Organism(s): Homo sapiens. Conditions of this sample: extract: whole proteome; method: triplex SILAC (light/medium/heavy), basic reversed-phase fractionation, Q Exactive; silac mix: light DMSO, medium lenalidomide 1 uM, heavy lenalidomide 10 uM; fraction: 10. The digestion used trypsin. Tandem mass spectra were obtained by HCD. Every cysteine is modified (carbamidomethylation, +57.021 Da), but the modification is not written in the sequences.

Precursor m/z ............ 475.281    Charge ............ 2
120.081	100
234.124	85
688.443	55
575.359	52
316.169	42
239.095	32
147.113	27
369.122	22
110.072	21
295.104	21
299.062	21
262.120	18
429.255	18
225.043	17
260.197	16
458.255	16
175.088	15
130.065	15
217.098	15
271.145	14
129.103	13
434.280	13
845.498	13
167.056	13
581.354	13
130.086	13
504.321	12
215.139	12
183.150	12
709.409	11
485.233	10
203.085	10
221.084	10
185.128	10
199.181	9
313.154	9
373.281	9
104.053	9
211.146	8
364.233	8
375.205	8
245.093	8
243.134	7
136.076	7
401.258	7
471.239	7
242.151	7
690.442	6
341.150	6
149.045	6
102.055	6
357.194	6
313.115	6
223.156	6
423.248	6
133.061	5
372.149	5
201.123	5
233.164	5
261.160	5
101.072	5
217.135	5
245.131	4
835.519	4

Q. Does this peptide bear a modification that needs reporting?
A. No, nothing to report.

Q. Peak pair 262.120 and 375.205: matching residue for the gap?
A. The observed gap, 113.085, agrees with the residue mass of leucine or isoleucine (L/I), 113.084.

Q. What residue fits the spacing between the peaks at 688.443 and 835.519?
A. A residue mass of 147.068, that of phenylalanine (F), matches the observed gap of 147.076.

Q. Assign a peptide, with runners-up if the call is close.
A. NFLAMLIK
Reliability: 0.99

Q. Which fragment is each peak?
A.
imm(M) 104.053
imm(F) 120.081
y1-H2O+ 129.103
y1-NH3+ 130.086
y1+ 147.113
int(LA) 185.128
int(AM) 203.085
int(ML-CO) 217.135
int(FL-CO) 233.164
a2+ 234.124
b2-NH3+ 245.093
int(ML) 245.131
y2+ 260.197
int(FL) 261.160
b2+ 262.120
int(LAM) 316.169
b3-H2O+ 357.194
y3+ 373.281
b3+ 375.205
int(LAML) 429.255
y4+ 504.321
y5+ 575.359
y6+ 688.443
y7+ 835.519

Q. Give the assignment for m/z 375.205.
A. The ion b3+ gives the peak at m/z 375.205; it corresponds to the first 3 residues (NFL), charge 1+.

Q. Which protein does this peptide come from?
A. Transcription initiation factor TFIID subunit 4B (TAF4B, Q92750), residues 264 to 271.

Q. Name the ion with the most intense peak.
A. Ion: imm(F). m/z: 120.081. Corresponds to the immonium ion of phenylalanine.